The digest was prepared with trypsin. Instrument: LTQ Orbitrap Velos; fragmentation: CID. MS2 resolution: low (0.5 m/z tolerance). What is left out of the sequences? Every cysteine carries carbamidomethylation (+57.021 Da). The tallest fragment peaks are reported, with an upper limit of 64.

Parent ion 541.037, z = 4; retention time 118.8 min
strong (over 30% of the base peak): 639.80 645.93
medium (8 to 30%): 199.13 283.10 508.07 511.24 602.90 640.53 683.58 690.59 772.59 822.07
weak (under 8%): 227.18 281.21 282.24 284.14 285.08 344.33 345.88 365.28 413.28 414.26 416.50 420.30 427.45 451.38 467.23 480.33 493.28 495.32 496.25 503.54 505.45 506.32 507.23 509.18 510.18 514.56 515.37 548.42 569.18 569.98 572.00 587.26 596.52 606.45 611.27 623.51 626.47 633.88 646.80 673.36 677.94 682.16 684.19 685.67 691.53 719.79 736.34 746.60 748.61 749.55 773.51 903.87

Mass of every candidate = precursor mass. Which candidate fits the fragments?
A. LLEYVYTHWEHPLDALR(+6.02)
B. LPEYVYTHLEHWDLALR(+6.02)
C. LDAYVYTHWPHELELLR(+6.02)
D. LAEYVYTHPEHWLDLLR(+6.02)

A fits best. Matched b and y ions stand at 20 for A, 5 for B, 3 for C and 3 for D.

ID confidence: 99%
Assignments:
* 199.13 = a2
* 227.18 = b2
* 365.28 = y3
* 480.33 = y4
* 572.00 = y9^2
* 602.90 = y14^3
* 640.53 = y10^2
* 645.93 = y15^3
* 683.58 = y16^3
* 690.59 = y6
* 772.59 = y12^2
* 822.07 = y13^2